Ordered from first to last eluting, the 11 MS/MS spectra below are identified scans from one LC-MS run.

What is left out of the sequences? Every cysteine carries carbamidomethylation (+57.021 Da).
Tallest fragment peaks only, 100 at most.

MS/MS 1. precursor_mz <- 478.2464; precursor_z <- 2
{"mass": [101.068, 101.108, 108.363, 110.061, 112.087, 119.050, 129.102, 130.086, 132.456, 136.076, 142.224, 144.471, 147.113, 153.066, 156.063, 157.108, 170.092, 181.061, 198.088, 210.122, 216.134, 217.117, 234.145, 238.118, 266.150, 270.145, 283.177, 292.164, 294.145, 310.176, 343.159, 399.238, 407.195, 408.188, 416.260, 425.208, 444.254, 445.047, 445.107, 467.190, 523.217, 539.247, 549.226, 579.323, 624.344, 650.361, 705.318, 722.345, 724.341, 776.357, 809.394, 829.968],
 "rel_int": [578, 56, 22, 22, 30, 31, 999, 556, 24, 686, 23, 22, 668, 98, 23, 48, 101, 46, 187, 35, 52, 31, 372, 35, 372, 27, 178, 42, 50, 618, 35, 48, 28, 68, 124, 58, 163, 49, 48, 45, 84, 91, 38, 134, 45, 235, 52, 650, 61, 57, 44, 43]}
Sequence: RSSIYDSK, probability 0.90
Mods: none; Calculated monoisotopic mass: 954.4771 Da; Matched intensity: 54%; Order not shown by the fragments: R1-I4, Y5-D6
Fragment matches: imm. K = 101.108 | imm. R-17 = 112.087 | y1-18 = 129.102 | y1-17 = 130.086 | imm. Y = 136.076 | y1 = 147.113 | y2-18 = 216.134 | y2-17 = 217.117 | y2 = 234.145 | a4 = 416.260 | b4 = 444.254 | b6-17 = 705.318 | b6 = 722.345 | b7 = 809.394

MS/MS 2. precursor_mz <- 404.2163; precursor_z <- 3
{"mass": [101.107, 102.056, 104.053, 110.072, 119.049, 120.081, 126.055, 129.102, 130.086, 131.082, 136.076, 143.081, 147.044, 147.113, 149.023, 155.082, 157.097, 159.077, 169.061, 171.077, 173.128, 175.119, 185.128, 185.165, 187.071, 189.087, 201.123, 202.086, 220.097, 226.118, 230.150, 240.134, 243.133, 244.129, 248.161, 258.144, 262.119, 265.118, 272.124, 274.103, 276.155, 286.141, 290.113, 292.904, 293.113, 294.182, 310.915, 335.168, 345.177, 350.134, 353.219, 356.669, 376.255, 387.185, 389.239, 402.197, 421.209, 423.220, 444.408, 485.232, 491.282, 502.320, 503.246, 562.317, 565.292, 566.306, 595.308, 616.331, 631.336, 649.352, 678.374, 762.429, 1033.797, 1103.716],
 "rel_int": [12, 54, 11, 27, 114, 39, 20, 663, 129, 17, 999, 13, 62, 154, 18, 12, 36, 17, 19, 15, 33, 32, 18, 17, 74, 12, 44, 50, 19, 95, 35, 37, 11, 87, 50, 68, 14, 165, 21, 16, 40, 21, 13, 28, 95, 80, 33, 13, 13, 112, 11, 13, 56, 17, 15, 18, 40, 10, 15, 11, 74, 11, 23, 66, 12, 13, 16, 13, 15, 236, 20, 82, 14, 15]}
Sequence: YEGVISADKTK, probability 0.99
Mods: none; Calculated monoisotopic mass: 1209.6241 Da; Matched intensity: 74%; Order not shown by the fragments: Y1-E2
Fragment matches: imm. K = 101.107 | imm. E = 102.056 | y1-18 = 129.102 | y1-17 = 130.086 | internal SA-28 = 131.082 | imm. Y = 136.076 | y1 = 147.113 | internal GV = 157.097 | internal SA = 159.077 | internal EG-18 = 169.061 | internal IS-28 = 173.128 | internal EG = 187.071 | internal IS = 201.123 | y2-18 = 230.150 | internal DK = 244.129 | y2 = 248.161 | a2 = 265.118 | internal SAD = 274.103 | internal EGV = 286.141 | b2 = 293.113 | internal DKT = 345.177 | b3 = 350.134 | y3 = 376.255 | internal ISAD = 387.185 | internal SADK = 402.197 | y4 = 491.282 | y5 = 562.317 | y6-18 = 631.336 | y6 = 649.352 | y7 = 762.429

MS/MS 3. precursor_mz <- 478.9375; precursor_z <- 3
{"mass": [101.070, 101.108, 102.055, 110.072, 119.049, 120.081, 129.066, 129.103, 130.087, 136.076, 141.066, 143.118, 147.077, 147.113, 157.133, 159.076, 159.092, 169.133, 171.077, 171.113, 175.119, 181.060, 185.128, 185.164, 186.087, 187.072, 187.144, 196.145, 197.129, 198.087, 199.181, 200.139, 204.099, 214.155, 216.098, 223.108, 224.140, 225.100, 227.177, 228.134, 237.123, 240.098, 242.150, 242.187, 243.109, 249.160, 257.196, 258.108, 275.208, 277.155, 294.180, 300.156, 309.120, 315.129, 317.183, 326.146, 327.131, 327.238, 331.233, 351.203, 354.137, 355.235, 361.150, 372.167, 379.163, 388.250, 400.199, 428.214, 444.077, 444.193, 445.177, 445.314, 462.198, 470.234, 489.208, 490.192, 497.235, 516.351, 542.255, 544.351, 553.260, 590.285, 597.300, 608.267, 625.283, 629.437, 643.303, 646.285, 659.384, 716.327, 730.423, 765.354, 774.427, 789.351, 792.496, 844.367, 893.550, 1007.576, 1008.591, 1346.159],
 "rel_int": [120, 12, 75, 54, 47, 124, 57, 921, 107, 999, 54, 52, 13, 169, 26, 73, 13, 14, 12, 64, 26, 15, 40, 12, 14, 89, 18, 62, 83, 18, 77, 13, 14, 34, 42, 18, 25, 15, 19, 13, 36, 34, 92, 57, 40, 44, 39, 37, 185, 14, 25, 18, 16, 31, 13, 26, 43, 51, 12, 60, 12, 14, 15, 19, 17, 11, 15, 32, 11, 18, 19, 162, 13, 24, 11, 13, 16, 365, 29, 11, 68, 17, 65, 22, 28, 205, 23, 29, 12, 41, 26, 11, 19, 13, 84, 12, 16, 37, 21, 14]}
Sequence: LGEQNTYIAGLKK, probability 0.99
Mods: none; Calculated monoisotopic mass: 1433.7878 Da; Matched intensity: 73%; Order not shown by the fragments: L1-G2, G10-L11
Fragment matches: imm. Q = 101.070 | imm. K = 101.108 | imm. E = 102.055 | internal AG = 129.066 | y1-18 = 129.103 | y1-17 = 130.087 | imm. Y = 136.076 | a2 = 143.118 | y1 = 147.113 | internal IA-28 = 157.133 | internal GE-28 = 159.076 | b2 = 171.113 | internal IA = 185.128 | internal GE = 187.072 | internal NT-18 = 198.087 | internal NT = 216.098 | internal EQ-18 = 240.098 | internal IAG = 242.150 | internal LK = 242.187 | internal QN = 243.109 | internal YI-28 = 249.160 | y2-18 = 257.196 | internal EQ = 258.108 | y2 = 275.208 | internal YI = 277.155 | b3 = 300.156 | internal GEQ = 315.129 | internal IAGL = 355.235 | internal NTY-18 = 361.150 | internal NTY = 379.163 | b4 = 428.214 | y4 = 445.314 | y5 = 516.351 | b5 = 542.255 | b6-18 = 625.283 | y6 = 629.437 | b6 = 643.303 | b7-17 = 789.351 | y7 = 792.496 | y8 = 893.550 | y9 = 1007.576

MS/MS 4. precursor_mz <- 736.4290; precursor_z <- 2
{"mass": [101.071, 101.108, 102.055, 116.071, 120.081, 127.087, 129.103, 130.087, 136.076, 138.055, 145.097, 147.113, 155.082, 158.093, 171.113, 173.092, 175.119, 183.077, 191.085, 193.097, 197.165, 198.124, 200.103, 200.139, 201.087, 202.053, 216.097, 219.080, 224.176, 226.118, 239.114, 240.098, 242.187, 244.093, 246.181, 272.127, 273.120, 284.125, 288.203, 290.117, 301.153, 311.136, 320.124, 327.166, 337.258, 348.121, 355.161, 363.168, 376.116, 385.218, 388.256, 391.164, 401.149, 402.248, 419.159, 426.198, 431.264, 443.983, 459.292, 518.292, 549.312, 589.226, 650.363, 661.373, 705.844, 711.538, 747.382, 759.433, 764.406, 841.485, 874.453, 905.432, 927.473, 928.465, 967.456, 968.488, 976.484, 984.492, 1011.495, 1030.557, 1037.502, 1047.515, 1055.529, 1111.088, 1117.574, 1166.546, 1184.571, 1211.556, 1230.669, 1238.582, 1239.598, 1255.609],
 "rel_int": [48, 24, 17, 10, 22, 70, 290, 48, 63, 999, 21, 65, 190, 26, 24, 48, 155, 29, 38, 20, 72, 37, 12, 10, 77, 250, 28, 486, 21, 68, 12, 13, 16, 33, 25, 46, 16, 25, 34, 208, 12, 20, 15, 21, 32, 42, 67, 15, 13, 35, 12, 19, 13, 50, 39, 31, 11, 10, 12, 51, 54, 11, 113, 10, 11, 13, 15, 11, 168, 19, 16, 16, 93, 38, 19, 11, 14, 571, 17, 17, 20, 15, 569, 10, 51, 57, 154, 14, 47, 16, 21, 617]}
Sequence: KLLSGVDQISNAVK, probability 0.90
Mods: none; Calculated monoisotopic mass: 1470.8406 Da; Matched intensity: 11%; Protein: Chaperonin GroEL (groL, A0A0B7GQ81); Protein positions: 14-27; Order not shown by the fragments: K1-L2, G5-V6, N11-A12
Fragment matches: imm. Q = 101.071 | a1 = 101.108 | y1-18 = 129.103 | y1-17 = 130.087 | y1 = 147.113 | b2-18 = 224.176 | b2 = 242.187 | y2 = 246.181 | b3-18 = 337.258 | y4 = 431.264 | y5 = 518.292 | y7 = 759.433 | b8 = 841.485 | y8 = 874.453 | y10 = 1030.557 | y11 = 1117.574 | y12 = 1230.669
Probable co-eluting peptide: AM(ox)AEAGYNTFNLR/2 at m/z 737.34, with y1 = 175.119 | b2 = 219.080 | y2 = 288.203 | b3 = 290.117 | y3 = 402.248 | b4 = 419.159 | y4 = 549.312 | y5 = 650.363 | y6 = 764.406 | y7 = 927.473 | y8 = 984.492 | y9 = 1055.529 | y10 = 1184.571 | y11 = 1255.609

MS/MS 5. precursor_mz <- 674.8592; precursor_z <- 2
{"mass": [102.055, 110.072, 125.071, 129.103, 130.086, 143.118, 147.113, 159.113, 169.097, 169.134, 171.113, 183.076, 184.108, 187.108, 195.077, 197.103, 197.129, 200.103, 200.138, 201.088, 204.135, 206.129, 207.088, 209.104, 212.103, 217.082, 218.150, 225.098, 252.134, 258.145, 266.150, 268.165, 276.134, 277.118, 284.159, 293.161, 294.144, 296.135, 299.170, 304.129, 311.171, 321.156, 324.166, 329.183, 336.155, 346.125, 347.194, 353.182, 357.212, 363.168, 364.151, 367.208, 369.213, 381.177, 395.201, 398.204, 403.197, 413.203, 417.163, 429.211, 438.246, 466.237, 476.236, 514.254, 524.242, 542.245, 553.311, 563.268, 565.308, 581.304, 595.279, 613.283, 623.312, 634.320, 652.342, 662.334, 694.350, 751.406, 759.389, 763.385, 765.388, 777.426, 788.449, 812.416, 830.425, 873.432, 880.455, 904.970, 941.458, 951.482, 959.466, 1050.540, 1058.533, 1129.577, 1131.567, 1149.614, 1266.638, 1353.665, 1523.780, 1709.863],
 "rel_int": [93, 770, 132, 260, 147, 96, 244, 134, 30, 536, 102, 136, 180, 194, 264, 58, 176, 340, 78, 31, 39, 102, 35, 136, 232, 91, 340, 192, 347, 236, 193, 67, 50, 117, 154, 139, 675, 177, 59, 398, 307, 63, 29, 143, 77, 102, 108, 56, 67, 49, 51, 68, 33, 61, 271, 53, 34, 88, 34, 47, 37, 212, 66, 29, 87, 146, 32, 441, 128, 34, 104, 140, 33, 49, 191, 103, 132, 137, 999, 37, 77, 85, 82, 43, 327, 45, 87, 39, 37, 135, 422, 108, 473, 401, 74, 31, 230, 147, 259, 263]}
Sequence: AQVFDPTATTIGK, probability 0.90
Mods: none; Calculated monoisotopic mass: 1347.7034 Da; Matched intensity: 11%; Protein: Transcription elongation factor GreA (greA, A0A0B7GV08); Protein positions: 806-818; Order not shown by the fragments: A1-Q2, F4-D5, P6-I11
Fragment matches: y1-18 = 129.103 | y1-17 = 130.086 | y1 = 147.113 | b2-17 = 183.076 | y2-17 = 187.108 | b2 = 200.103 | y2 = 204.135 | b3 = 299.170 | b4-17 = 429.211 | y8 = 788.449 | y10 = 1050.540 | y11 = 1149.614
Probable co-eluting peptide: NPVSVAVSHAVEAPVSEEAK/3 at m/z 674.02, with b2 = 212.103 | y2 = 218.150 | b3 = 311.171 | y3 = 347.194 | b4 = 398.204 | y4 = 476.236 | y5 = 563.268 | y6 = 662.334 | y7 = 759.389 | y8 = 830.425 | y9 = 959.466 | y10 = 1058.533 | y11 = 1129.577 | y12 = 1266.638 | y13 = 1353.665 | y17 = 1709.863

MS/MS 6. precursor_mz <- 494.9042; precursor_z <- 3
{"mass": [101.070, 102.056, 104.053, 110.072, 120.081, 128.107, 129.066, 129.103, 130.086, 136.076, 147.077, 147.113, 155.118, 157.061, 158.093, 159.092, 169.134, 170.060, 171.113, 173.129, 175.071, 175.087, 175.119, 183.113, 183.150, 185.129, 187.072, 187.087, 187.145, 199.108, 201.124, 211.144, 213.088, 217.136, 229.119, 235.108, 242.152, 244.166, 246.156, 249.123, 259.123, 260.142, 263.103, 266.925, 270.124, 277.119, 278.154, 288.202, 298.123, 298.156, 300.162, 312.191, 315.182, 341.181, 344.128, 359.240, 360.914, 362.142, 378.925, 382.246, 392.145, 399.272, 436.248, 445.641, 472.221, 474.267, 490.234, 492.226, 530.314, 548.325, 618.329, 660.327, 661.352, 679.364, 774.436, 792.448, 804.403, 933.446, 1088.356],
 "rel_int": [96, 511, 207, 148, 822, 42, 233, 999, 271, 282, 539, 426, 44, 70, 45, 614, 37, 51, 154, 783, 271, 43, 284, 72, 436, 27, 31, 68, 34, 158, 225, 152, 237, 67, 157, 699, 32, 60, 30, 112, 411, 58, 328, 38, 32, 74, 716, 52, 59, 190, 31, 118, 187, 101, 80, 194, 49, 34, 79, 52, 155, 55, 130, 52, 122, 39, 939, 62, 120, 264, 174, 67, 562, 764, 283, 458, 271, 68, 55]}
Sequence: SSIDFEWKPDMK, probability 0.99
Mods: none; Calculated monoisotopic mass: 1481.6861 Da; Matched intensity: 43%; Order not shown by the fragments: I3-F5, P9-D10
Fragment matches: imm. E = 102.056 | imm. M = 104.053 | imm. F = 120.081 | y1-18 = 129.103 | y1-17 = 130.086 | a2 = 147.077 | y1 = 147.113 | b2-18 = 157.061 | imm. W = 159.092 | b2 = 175.071 | y2-18 = 260.142 | y2 = 278.154 | internal KPD = 341.181 | internal PDM = 344.128 | internal DFE = 392.145 | y4-18 = 472.221 | y4 = 490.234 | y5 = 618.329 | y6 = 804.403 | y7 = 933.446
Probable co-eluting peptide: TPIMM(ox)LLR/2 at m/z 495.78, with y1 = 175.119 | b2 = 199.108 | y2 = 288.202 | b3 = 312.191 | y4 = 548.325 | y5 = 679.364 | y6 = 792.448

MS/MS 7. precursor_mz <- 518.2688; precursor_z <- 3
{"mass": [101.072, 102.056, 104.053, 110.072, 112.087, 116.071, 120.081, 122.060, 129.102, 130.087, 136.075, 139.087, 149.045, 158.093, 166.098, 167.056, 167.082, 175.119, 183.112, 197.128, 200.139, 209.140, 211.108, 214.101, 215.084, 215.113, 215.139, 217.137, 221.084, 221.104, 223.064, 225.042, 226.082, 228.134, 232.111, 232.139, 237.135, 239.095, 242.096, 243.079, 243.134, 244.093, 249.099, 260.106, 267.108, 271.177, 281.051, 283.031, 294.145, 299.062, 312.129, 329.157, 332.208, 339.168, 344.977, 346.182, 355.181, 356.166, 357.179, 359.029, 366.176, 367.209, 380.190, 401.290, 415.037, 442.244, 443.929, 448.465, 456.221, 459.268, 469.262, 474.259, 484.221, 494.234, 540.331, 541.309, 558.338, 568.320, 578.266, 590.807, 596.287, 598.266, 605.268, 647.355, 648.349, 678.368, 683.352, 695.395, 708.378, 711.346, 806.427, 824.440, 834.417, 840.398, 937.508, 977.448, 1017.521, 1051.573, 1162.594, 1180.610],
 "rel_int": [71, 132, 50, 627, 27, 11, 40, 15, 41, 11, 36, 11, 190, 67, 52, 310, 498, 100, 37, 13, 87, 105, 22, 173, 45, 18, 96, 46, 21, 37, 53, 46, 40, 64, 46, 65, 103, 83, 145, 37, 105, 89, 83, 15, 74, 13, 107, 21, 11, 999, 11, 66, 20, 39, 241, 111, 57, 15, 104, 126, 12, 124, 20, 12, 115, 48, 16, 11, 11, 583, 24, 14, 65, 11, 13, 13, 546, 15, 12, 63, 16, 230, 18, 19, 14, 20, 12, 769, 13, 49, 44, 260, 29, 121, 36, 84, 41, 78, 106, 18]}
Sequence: QMLENLEHVLNGR, probability 0.99
Mods: none; Calculated monoisotopic mass: 1551.7828 Da; Matched intensity: 60%; Protein: FprA family A-type flavoprotein (FUT82_13570, A0A0B7GWN0); Protein positions: 59-71; Order not shown by the fragments: Q1-M2
Fragment matches: a1 = 101.072 | imm. E = 102.056 | imm. M = 104.053 | imm. H = 110.072 | imm. R-17 = 112.087 | y1-17 = 158.093 | y1 = 175.119 | internal NL-28 = 200.139 | internal HV-28 = 209.140 | y2-17 = 215.113 | internal LE-28 = 215.139 | internal EN-18 = 226.082 | internal NL = 228.134 | a2 = 232.111 | y2 = 232.139 | internal HV = 237.135 | b2-18 = 242.096 | b2-17 = 243.079 | internal LE = 243.134 | internal EN = 244.093 | internal EH-18 = 249.099 | b2 = 260.106 | internal EH = 267.108 | y3-17 = 329.157 | internal LEN-18 = 339.168 | y3 = 346.182 | b3-18 = 355.181 | b3-17 = 356.166 | internal LEN = 357.179 | internal EHV = 366.176 | internal LEH = 380.190 | y4-17 = 442.244 | y4 = 459.268 | y8^2+ = 469.262 | b4-18 = 484.221 | internal NLEH = 494.234 | y5-17 = 541.309 | y5 = 558.338 | y10^2+ = 590.807 | b5-18 = 598.266 | y11^2+ = 647.355 | y6-17 = 678.368 | y6 = 695.395 | b6-18 = 711.346 | y7-18 = 806.427 | y7 = 824.440 | b7-18 = 840.398 | y8 = 937.508 | b8-18 = 977.448 | y9 = 1051.573 | y10-18 = 1162.594 | y10 = 1180.610

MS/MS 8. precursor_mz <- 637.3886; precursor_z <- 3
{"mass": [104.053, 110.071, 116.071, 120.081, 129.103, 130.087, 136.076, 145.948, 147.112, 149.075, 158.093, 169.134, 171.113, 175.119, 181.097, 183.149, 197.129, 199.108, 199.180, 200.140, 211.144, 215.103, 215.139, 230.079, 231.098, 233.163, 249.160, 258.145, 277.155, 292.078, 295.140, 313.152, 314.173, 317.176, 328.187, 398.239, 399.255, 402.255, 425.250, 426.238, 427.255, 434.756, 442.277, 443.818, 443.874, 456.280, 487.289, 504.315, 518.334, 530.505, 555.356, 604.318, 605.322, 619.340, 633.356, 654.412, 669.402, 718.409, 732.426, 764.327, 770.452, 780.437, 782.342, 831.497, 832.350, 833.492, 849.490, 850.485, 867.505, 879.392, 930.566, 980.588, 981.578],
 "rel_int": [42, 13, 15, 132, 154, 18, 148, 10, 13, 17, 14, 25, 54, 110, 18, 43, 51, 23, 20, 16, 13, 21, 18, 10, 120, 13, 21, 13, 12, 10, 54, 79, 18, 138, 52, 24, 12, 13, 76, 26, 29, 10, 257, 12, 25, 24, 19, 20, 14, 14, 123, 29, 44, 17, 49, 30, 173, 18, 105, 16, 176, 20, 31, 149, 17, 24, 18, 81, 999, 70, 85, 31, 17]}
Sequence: IYKLDVVVIPTNLPVAR, probability 0.99
Mods: none; Calculated monoisotopic mass: 1909.1401 Da; Matched intensity: 72%; Protein: Protein translocase subunit SecA (secA, A0AAE6M922); Protein positions: 411-427; Order not shown by the fragments: I1-Y2, K3-L4, P14-A16
Fragment matches: imm. Y = 136.076 | y1-17 = 158.093 | internal PV-28 = 169.134 | internal VA = 171.113 | y1 = 175.119 | internal PT-18 = 181.097 | internal IP-28 = 183.149 | internal PV = 197.129 | internal PT = 199.108 | internal IP = 211.144 | internal DV = 215.103 | a2 = 249.160 | b2 = 277.155 | internal PTN-18 = 295.140 | internal PTN = 313.152 | internal DVV = 314.173 | internal LDV = 328.187 | y4-17 = 425.250 | internal IPTN = 426.238 | internal LDVV = 427.255 | y4 = 442.277 | internal KLDV = 456.280 | b4 = 518.334 | y5 = 555.356 | b5 = 633.356 | y6 = 669.402 | b6 = 732.426 | y7 = 770.452 | b7 = 831.497 | y8-18 = 849.490 | y8-17 = 850.485 | y8 = 867.505 | b8 = 930.566 | y9 = 980.588

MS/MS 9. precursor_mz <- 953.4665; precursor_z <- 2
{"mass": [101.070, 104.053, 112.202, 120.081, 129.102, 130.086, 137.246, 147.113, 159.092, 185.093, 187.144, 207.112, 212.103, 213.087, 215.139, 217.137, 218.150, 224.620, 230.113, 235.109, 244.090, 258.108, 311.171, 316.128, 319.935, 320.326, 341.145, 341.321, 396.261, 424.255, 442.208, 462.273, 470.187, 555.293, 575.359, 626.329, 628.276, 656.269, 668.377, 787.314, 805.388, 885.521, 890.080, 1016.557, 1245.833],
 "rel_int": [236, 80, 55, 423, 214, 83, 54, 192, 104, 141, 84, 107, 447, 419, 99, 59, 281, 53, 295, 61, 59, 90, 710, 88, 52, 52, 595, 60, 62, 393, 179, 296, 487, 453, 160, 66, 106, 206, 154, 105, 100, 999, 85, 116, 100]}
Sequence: FSPDQEWMPNVIMIAK, probability 0.90
Mods: none; Calculated monoisotopic mass: 1904.9165 Da; Matched intensity: 69%; Order not shown by the fragments: F1-S2, P3-W7, P9-V11, M13-I14
Fragment matches: imm. Q = 101.070 | imm. M = 104.053 | imm. F = 120.081 | y1-18 = 129.102 | y1-17 = 130.086 | y1 = 147.113 | imm. W = 159.092 | a2 = 207.112 | y2 = 218.150 | b2 = 235.109 | internal PNV = 311.171 | internal PDQ = 341.145 | internal PNVI = 424.255 | y4 = 462.273 | internal PDQE = 470.187 | internal PNVIM = 555.293 | y5 = 575.359 | internal PDQEW = 656.269 | internal PNVIMI = 668.377 | y8 = 885.521 | y9 = 1016.557

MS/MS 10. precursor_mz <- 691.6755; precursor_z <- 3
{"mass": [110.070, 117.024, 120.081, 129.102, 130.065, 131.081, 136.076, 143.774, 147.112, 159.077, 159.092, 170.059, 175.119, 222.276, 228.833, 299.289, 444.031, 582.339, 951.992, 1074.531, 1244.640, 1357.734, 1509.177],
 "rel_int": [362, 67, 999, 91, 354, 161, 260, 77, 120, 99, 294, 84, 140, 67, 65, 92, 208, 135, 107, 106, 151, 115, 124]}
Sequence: ASDGFTHLGISEFEFFLR, probability 0.90
Mods: none; Calculated monoisotopic mass: 2072.0003 Da; Matched intensity: 53%; Protein: Na+/H+ antiporter NhaC family protein (FUT82_03655, A0A0B7GWK6); Protein positions: 175-192; Order not shown by the fragments: A1-S2, D3-H7, G9-I10, S11-E14, F15-L17
Fragment matches: imm. H = 110.070 | imm. F = 120.081 | a2 = 131.081 | b2 = 159.077 | y1 = 175.119 | y4 = 582.339 | y8 = 1074.531 | y10 = 1244.640 | y11 = 1357.734

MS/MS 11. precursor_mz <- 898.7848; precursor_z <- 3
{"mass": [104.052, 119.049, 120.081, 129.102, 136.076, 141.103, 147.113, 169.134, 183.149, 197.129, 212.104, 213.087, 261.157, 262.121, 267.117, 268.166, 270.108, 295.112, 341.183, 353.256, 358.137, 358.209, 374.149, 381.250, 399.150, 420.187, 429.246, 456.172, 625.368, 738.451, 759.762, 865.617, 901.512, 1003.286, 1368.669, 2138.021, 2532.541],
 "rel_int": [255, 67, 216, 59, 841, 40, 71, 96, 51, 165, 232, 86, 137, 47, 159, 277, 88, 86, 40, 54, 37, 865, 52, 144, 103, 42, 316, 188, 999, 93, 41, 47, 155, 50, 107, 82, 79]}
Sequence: GTFNPLGLIGPDADMYMYIPVAPNK, probability 0.90
Mods: none; Calculated monoisotopic mass: 2693.3233 Da; Matched intensity: 88%; Protein: Outer membrane-associated lipoprotein TP0453 domain-containing protein (TPHV1_20066, A0A0B7GSF9); Protein positions: 29-53; Order not shown by the fragments: G1-N4, P5-D14, M15-M17, P20-V21
Fragment matches: imm. M = 104.052 | imm. F = 120.081 | y1-18 = 129.102 | imm. Y = 136.076 | y1 = 147.113 | internal PV-28 = 169.134 | internal PV = 197.129 | internal NP = 212.104 | internal PD = 213.087 | y2 = 261.157 | internal FN = 262.121 | internal MY-28 = 267.117 | internal PLG = 268.166 | internal GPD = 270.108 | internal MY = 295.112 | y3-17 = 341.183 | y3 = 358.209 | internal PLGL = 381.250 | internal PDAD = 399.150 | b4 = 420.187 | y4 = 429.246 | y6 = 625.368 | y7 = 738.451 | y8 = 901.512 | b14 = 1368.669

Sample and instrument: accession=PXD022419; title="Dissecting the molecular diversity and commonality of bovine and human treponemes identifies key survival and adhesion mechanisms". The proteins had been digested by trypsin. MS instrument: Q Exactive.